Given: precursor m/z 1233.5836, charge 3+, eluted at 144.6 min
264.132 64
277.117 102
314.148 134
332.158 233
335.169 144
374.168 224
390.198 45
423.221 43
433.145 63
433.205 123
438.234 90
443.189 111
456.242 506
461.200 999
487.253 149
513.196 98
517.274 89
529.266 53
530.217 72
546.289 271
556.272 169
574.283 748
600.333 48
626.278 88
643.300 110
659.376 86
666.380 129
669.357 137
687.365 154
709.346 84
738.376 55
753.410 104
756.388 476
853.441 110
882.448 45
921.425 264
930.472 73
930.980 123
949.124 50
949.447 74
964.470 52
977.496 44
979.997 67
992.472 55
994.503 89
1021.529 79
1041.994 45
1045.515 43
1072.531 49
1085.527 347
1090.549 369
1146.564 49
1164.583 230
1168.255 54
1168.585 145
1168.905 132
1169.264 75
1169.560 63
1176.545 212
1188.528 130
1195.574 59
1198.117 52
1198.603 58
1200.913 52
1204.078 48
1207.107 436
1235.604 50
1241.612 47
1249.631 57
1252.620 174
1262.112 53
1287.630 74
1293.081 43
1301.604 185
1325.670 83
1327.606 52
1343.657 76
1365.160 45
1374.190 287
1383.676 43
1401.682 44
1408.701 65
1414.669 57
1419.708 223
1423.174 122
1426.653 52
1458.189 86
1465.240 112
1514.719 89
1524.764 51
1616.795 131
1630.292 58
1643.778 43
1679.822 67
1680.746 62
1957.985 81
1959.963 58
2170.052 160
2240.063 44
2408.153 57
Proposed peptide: SPFEIIS(+79.97)PPAS(+79.97)PPEMVGQRVPSAPGQESPIPDPK 99%
Molecular formula: C158H250N40O56P2S
Calculated monoisotopic mass: 3697.7140 Da
Error: +4.0 ppm
Bonds covered: 13 of 33
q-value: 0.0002
Observed mass: 3697.729 Da
Order not fixed by the main ion series: S1-F3, P8-S11, P12-V16, G17-V20, P21-A23, P24-Q26, P29-I30, P31-K34
Ion assignments: {"277.117": "internal FE", "314.148": "b(3)-H2O", "332.158": "b(3)", "374.168": "internal PFE", "390.198": "internal FEI", "423.221": "internal PIPD", "433.145": "internal S(+79.97)PPA", "433.205": "a(4)", "438.234": "y(4)-H2O", "443.189": "b(4)-H2O", "456.242": "y(4)", "461.200": "b(4)", "487.253": "internal PFEI", "546.289": "a(5)", "556.272": "b(5)-H2O", "574.283": "b(5)", "600.333": "internal PFEII", "659.376": "a(6)", "666.380": "y(6)", "669.357": "b(6)-H2O", "687.365": "b(6)", "753.410": "y(7)", "756.388": "b(7)-H3PO4", "853.441": "b(8)-H3PO4", "882.448": "y(8)", "930.472": "y(18)^2", "930.980": "y(18)^2 isotope", "1021.529": "b(10)-H3PO4", "1146.564": "y(11)-H2O", "1164.583": "y(11)", "1188.528": "b(11)-H3PO4", "1200.913": "precursor-H3PO4^3", "1207.107": "y(23)^2", "1241.612": "y(24)-H3PO4^2", "1325.670": "y(26)-H3PO4^2", "1374.190": "y(27)-H3PO4^2", "1401.682": "y(14)-H2O", "1414.669": "y(27)-NH3^2", "1419.708": "y(14)", "1423.174": "y(27)^2"}

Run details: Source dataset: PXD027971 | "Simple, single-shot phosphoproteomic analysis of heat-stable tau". Species listed for the study: Macaca mulatta and Rattus norvegicus. Experimental condition: material: dorsolateral prefrontal cortex; time: 28.6 years of age; age group: aged; extract: heat-stable fraction, TiO2 phosphopeptide enrichment. Digestion protease: trypsin. Run on Q Exactive.